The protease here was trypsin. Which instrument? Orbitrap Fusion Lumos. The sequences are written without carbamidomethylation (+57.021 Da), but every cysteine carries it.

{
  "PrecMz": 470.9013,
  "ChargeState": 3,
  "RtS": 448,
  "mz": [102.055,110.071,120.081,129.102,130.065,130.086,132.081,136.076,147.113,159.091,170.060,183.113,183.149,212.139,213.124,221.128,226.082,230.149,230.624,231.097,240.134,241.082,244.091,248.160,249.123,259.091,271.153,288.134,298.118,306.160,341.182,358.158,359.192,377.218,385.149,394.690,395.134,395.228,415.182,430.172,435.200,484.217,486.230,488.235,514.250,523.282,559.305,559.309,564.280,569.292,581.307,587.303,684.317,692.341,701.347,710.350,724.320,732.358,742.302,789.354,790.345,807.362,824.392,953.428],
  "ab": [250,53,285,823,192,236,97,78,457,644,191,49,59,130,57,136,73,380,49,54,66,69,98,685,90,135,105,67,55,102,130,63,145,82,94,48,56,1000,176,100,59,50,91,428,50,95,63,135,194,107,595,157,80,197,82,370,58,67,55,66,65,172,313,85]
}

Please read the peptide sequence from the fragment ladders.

A neutral mass of 1409.682 Da follows from the precursor at m/z 470.9013 with charge 3+.

Reading the y ions from the C-terminus, with water plus a proton (19.018) as the start:
y1 147.113: +128.095 = K
y2 248.160: +101.047 = T
y3 395.228: +147.068 = F
y4 581.307: +186.079 = W
y5 710.350: +129.043 = E
y6 824.392: +114.042 = N
Beyond the last y ion, up to the whole peptide (MH+): 586.30 = a gap that this step does not resolve

From the N-terminus, the b series, with one proton (1.007) as its origin:
b2 230.149: +229.142 = a gap, perhaps K + T
b3 359.192: +129.043 = E
b4 488.235: +129.043 = E
b5 587.303: +99.068 = V
b6 701.347: +114.044 = N

Combined: [gap 229.142]EEVNEWFTK. These steps give only the mass of each gap.

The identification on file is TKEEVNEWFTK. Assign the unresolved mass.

229.142 = TK (calculated 229.143)
Whole peptide: calculated 1409.683 Da, measured 1409.682.

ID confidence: 99%
Annotation: 102.055 imm. E | 120.081 imm. F | 129.102 y1-H2O | 130.086 y1-NH3 | 147.113 y1 | 159.091 imm. W | 212.139 b2-H2O | 213.124 b2-NH3 | 221.128 internal-FT-CO | 226.082 internal-NE-H2O | 230.149 b2 | 231.097 internal-EE-CO | 241.082 internal-EE-H2O | 244.091 internal-NE | 248.160 y2 | 249.123 internal-FT | 259.091 internal-EE | 341.182 b3-H2O | 358.158 internal-EEV | 359.192 b3 | 377.218 y3-H2O | 395.228 y3 | 430.172 internal-NEW | 435.200 internal-WFT | 488.235 b4 | 559.309 a5 | 564.280 y4-NH3 | 569.292 b5-H2O | 581.307 y4 | 587.303 b5 | 684.317 b6-NH3 | 692.341 y5-H2O | 701.347 b6 | 710.350 y5 | 807.362 y6-NH3 | 824.392 y6